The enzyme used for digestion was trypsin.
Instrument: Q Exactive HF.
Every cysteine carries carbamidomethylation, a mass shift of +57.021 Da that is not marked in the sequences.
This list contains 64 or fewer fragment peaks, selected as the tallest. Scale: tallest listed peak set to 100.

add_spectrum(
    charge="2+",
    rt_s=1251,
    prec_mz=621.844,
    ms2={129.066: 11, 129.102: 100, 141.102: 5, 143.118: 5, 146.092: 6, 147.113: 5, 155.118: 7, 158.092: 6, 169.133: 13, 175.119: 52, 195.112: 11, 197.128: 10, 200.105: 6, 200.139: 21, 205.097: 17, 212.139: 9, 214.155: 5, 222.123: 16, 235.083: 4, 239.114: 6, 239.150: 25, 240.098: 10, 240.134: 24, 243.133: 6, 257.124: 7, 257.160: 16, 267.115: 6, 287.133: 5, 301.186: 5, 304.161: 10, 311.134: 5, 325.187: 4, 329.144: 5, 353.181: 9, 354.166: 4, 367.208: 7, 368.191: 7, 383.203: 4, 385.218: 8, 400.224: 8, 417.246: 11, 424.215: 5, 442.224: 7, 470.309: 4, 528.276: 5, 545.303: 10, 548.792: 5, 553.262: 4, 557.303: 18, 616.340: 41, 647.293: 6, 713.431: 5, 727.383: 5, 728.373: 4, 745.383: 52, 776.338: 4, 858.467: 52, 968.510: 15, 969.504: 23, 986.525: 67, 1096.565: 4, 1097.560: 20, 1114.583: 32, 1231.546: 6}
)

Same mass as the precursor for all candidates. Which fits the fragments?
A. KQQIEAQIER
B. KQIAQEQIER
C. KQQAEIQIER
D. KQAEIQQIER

Option: A; peptide: KQQIEAQIER.

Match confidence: 99%
Peak labels: 175.119 -> y1; 304.161 -> y2; 417.246 -> y3; 545.303 -> y4; 616.340 -> y5; 745.383 -> y6; 858.467 -> y7; 986.525 -> y8; 1114.583 -> y9; 257.160 -> b2; 385.218 -> b3; 158.092 -> y1-NH3; 287.133 -> y2-NH3; 528.276 -> y4-NH3; 968.510 -> y8-H2O; 969.504 -> y8-NH3; 1096.565 -> y9-H2O; 1097.560 -> y9-NH3; 548.792 -> y9-H2O 2+; 239.150 -> b2-H2O; 240.134 -> b2-NH3; 367.208 -> b3-H2O; 368.191 -> b3-NH3; 200.105 -> AQ internal; 243.133 -> IE internal; 257.124 -> QQ internal; 311.134 -> EAQ-H2O internal; 329.144 -> EAQ internal
Probably mixed in: VAQGM(+15.99)KPVCVESCPQR (3+), giving 647.293 -> y5; 728.373 -> b7; 776.338 -> y6; 1231.546 -> y10